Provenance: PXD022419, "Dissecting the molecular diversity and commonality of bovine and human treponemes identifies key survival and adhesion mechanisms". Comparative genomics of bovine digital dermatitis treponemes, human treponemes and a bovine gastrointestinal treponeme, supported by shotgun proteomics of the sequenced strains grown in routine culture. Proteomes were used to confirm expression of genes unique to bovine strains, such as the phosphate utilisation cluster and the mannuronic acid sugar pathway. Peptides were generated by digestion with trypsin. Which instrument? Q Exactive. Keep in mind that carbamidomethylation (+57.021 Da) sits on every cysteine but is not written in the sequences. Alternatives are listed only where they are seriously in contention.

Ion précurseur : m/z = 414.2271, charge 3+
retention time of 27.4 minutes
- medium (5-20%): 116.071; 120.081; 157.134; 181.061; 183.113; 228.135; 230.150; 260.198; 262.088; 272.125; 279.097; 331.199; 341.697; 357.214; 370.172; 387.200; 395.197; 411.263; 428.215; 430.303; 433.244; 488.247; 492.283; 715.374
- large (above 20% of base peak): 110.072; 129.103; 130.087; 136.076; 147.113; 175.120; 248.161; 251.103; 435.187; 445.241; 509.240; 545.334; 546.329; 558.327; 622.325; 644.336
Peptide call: IKDYVINM[+15.9949]TK
Conf.: 99%
Modified residues: oxidation on M8; Intensity explained: 52%; Backbone bonds with an ion: 6 of 9; Precursor neutral mass: 1239.659 Da; Stretches of unproven order: I1-D3, Y4-V5
Labelled peaks:
* 129.10 = y1-H2O
* 147.11 = y1
* 130.09 = y1-NH3
* 136.08 = imm Y
* 509.24 = y4
* 445.24 = y4-CH4SO
* 558.33 = y5-CH4SO
* 248.16 = y2
* 622.33 = y5
* 395.20 = y3
* 331.20 = y3-CH4SO
* 357.21 = b3
* 116.07 = y2-NH3(2+)
* 230.15 = y2-H2O